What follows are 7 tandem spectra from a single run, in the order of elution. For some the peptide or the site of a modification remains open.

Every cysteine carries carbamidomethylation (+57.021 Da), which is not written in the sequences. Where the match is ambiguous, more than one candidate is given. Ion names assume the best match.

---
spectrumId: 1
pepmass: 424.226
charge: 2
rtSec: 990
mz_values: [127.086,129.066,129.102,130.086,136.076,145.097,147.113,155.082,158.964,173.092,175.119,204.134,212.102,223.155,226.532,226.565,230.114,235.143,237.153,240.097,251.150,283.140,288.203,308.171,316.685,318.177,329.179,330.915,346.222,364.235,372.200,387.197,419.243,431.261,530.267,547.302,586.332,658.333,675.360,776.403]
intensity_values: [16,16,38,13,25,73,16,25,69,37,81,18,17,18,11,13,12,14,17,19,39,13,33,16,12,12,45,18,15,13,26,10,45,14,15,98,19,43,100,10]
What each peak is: 675.36 -> y5, 547.30 -> y4, 175.12 -> y1, 145.10 -> a2, 419.24 -> y3, 658.33 -> y5-NH3, 173.09 -> b2, 288.20 -> y2, 155.08 -> b2-H2O, 212.10 -> internal TQ-H2O, 283.14 -> b3-H2O, 230.11 -> internal TQ, 776.40 -> y6
Possible peptides: {"ATQQMLR": "99%"}
PTMs: none
Formula: C34H62N12O11S
Protein: 60S ribosomal protein L7 (FOMPIDRAFT_1024565, S8E162)

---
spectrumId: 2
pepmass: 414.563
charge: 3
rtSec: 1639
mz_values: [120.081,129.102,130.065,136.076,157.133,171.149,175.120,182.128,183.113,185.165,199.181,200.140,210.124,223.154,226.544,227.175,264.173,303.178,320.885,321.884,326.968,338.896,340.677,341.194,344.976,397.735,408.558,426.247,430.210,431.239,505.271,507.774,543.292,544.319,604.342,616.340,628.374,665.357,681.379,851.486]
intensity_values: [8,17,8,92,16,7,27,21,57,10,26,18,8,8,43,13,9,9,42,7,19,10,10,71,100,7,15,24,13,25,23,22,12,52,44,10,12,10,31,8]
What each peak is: 136.08 -> imm Y, 341.19 -> y5²⁺, 544.32 -> y4, 681.38 -> y5, 175.12 -> y1, 431.24 -> y3, 426.25 -> y7²⁺, 507.77 -> y8²⁺, 200.14 -> a2, 408.56 -> precursor-H2O³⁺, 430.21 -> b4-H2O, 543.29 -> b5-H2O, 340.68 -> b6-H2O²⁺, 303.18 -> y2, 210.12 -> b2-H2O, 851.49 -> y7, 397.74 -> y6²⁺
Possible peptides: {"QVYGIHLQQR": "99%"}
PTMs: none
Formula: C55H88N18O15
Protein: MGS-like domain-containing protein (FOMPIDRAFT_1060110, S8ECN6)

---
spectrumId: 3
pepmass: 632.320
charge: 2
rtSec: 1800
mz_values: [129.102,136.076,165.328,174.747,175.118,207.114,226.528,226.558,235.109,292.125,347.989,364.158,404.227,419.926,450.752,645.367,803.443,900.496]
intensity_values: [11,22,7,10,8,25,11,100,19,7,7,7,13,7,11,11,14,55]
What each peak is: 900.50 -> y9, 207.11 -> a2, 136.08 -> imm Y, 235.11 -> b2, 803.44 -> y8, 404.23 -> y4, 450.75 -> y9²⁺, 645.37 -> y6, 175.12 -> y1, 364.16 -> b3
Possible peptides: {"YAEPSAQLSAAR": "99%"}
PTMs: none
Formula: C54H86N16O19

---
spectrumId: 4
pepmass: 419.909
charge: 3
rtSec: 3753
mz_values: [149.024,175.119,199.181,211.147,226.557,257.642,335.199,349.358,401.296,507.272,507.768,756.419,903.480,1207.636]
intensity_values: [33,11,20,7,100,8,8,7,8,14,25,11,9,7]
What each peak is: 507.77 -> y8-NH3²⁺, 199.18 -> a2, 507.27 -> y8-H2O²⁺, 756.42 -> y6, 175.12 -> y1, 903.48 -> y7, 335.20 -> y5²⁺
Possible peptides: {"LIQFSHMLLR": "90%"}
PTMs: none
Formula: C58H96N16O13S

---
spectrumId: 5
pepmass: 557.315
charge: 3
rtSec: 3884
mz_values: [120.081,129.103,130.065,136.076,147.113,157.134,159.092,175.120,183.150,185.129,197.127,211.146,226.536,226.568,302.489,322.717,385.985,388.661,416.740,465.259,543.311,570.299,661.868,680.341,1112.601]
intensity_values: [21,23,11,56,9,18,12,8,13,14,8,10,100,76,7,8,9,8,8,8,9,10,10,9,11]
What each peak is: 136.08 -> imm Y, 129.10 -> y1-H2O, 157.13 -> a2, 185.13 -> b2, 130.07 -> y2-NH3²⁺, 1112.60 -> y10, 661.87 -> y12²⁺, 543.31 -> y5, 147.11 -> y1, 416.74 -> y8-H2O²⁺
Possible peptides: {"LAYPIYVGHLPVAEK": "90%"}
PTMs: none
Formula: C81H124N18O20

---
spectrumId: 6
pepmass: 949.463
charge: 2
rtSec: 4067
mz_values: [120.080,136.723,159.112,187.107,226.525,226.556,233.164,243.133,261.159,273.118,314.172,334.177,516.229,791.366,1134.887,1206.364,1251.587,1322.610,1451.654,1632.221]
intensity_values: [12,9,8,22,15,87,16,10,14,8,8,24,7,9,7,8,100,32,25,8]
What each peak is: 1251.59 -> y11, 1322.61 -> y12, 1451.65 -> y13, 334.18 -> b3, 187.11 -> b2, 233.16 -> internal FI-CO, 261.16 -> internal FI, 120.08 -> imm F, 243.13 -> internal IE, 791.37 -> y7, 159.11 -> a2, 314.17 -> internal IEA
Possible peptides: {"SVFIEAPYTVETGEAER": "90%"}
PTMs: none
Formula: C84H128N20O30
Protein: COP9 signalosome complex subunit 6 (FOMPIDRAFT_1024332, S8FBV7)

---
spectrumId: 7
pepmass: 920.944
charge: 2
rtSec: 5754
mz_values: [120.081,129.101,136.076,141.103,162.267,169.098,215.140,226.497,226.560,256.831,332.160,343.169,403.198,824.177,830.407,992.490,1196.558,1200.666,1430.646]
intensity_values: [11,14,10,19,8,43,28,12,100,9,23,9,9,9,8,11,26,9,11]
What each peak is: 215.14 -> a2, 1196.56 -> y10, 332.16 -> internal PAY, 129.10 -> y1-H2O, 120.08 -> imm F, 1430.65 -> y12, 992.49 -> y8, 136.08 -> imm Y, 403.20 -> internal PAYA
Possible peptides: {"EIPAYAGFYTAFEFSK": "60%", "another sequence or form": "40%"}

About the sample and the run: Species: Fomitopsis pinicola. The protease used was trypsin. Analysis was carried out on Orbitrap Exploris 480.